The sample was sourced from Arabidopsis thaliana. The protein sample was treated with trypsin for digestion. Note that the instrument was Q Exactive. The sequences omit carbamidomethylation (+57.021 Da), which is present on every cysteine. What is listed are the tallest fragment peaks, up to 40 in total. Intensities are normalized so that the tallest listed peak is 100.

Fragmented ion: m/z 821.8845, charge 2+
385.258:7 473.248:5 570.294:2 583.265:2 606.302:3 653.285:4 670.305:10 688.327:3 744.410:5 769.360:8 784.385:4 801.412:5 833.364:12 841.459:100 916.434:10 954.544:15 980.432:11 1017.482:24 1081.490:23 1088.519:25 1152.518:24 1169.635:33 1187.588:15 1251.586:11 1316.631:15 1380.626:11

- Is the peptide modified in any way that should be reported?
  Yes, it is modified: oxidation on M10.

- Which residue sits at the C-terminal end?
  That is arginine (R).

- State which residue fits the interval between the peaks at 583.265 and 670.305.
  Delta = 87.040; match: serine (S) (residue mass 87.032).

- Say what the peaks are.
  y4 (583.265), y5-CH4SO (606.302), y5 (670.305), y6-CH4SO (769.360), y6 (833.364), y7-CH4SO (916.434), y7 (980.432), y8-CH4SO (1017.482), y8 (1081.490), y9-CH4SO (1088.519), y9 (1152.518), y10-CH4SO (1187.588), y10 (1251.586), y11-CH4SO (1316.631), y11 (1380.626)

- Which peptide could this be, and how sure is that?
  * VYEVATFYSM(ox)FNR (confident, 99%)
Likely interfering peptide: TSGNLSQIPPFDIPR [z=2] - y3 (385.258), b7 (688.327), y6 (744.410), b8 (801.412), y7 (841.459), y8 (954.544), y10 (1169.635)